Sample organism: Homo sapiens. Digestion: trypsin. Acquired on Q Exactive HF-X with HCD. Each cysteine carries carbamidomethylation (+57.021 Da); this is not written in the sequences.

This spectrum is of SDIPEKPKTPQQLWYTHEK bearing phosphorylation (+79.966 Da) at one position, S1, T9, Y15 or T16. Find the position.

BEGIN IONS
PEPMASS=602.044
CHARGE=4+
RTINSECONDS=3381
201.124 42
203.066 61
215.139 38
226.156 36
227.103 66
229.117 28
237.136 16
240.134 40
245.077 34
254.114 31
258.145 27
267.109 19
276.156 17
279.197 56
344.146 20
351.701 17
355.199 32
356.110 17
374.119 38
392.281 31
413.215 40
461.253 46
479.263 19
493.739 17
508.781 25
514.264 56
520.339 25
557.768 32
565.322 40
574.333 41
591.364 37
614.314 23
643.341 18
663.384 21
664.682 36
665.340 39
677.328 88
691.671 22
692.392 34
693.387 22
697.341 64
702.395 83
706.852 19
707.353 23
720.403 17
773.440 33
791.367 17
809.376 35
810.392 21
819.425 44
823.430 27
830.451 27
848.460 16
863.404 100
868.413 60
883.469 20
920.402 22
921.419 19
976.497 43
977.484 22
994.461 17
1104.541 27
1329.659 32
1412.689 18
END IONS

The peptide is SDIPEKPKT[Phospho]PQQLWYTHEK; the site is T9. Evidence: y5 at 677.328, y6 at 863.404 and y7 at 976.497. Fits T9. Does not fit Y15. Checked against y4 at 514.264, y5 at 677.328 and y6 at 863.404: T9 fits, no fit for T16. A modification at T9 accounts for b2 at 203.066, y16^3 at 697.341 and y13^2 at 868.413, whereas one at S1 does not.

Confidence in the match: very high, 99%
Peak identities:
y6	863.40
y5	677.33
y16^3	697.34
b2	203.07
y13^2	868.41
y4	514.26
y13-98^2	819.43
y7	976.50
y3	413.22
y10^2	665.34
y10	1329.66
internal PEK	355.20
y8	1104.54
y2-18	258.15
y11-98^2+i	707.35
y14-98^2	883.47
y11-98^2	706.85
y11-98	1412.69
y2	276.16